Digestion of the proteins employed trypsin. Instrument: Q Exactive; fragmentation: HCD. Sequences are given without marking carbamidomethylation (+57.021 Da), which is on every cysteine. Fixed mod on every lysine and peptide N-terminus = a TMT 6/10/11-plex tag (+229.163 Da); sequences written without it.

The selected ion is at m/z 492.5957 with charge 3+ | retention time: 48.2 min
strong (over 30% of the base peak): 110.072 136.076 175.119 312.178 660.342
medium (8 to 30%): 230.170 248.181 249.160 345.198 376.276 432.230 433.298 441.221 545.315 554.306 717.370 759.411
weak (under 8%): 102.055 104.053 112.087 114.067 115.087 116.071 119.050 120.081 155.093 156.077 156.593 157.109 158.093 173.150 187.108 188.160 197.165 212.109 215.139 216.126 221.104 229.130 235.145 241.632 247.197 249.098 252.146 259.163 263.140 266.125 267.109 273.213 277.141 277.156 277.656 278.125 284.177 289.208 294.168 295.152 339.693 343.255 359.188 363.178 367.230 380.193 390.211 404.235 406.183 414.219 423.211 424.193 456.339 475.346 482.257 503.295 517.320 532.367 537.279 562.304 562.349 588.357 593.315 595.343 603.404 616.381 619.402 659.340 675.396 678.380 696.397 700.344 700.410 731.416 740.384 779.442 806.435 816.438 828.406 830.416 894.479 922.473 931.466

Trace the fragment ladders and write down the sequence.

The precursor ion (m/z 492.5957, charge 3+) has a neutral mass of 1474.765 Da.

y ions: C-terminus first, starting mass water plus a proton (19.018):
y1 175.119: +156.101 = R
y2 312.178: +137.059 = H
y3 441.221: +129.043 = E
y4 554.306: +113.085 = L/I
y5 717.370: +163.064 = Y
y6 816.438: +99.068 = V
y7 931.466: +115.028 = D
From the last y ion up to MH+: 544.31 = a stretch of undetermined residues

Beginning at a proton (1.007), read the b ions from the N-terminus:
b1 345.198: +344.191 = D with the terminal +229.16
b2 432.230: +87.032 = S
b3 545.315: +113.085 = L/I
b4 660.342: +115.027 = D
b5 759.411: +99.069 = V
b6 922.473: +163.062 = Y

With a calculated mass of 1474.762 Da, DSLDVYIEHR is the matched peptide. The masses do not tell L from I, so that choice is not read from the ladders.

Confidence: near certain
Interpreted peaks: [(102.06, "imm(E)"), (110.07, "imm(H)"), (112.09, "imm(R-NH3)"), (136.08, "imm(Y)"), (156.59, "y2++"), (157.11, "y1-H2O"), (158.09, "y1-NH3"), (175.12, "y1"), (212.11, "y3-H2O++"), (230.17, "tag ion"), (235.15, "int(VY-CO)"), (249.10, "int(EH-H2O)"), (249.16, "int(YI-CO)"), (263.14, "int(VY)"), (267.11, "int(EH)"), (277.16, "int(YI)"), (277.66, "y4++"), (294.17, "y2-H2O"), (295.15, "y2-NH3"), (312.18, "y2"), (345.20, "b1"), (359.19, "y5++"), (380.19, "int(IEH)"), (404.24, "a2"), (414.22, "b2-H2O"), (423.21, "y3-H2O"), (424.19, "y3-NH3"), (432.23, "b2"), (441.22, "y3"), (517.32, "a3"), (537.28, "y4-NH3"), (545.32, "b3"), (554.31, "y4"), (660.34, "b4"), (700.34, "y5-NH3"), (717.37, "y5"), (731.42, "a5"), (759.41, "b5"), (816.44, "y6"), (894.48, "a6"), (922.47, "b6"), (931.47, "y7")]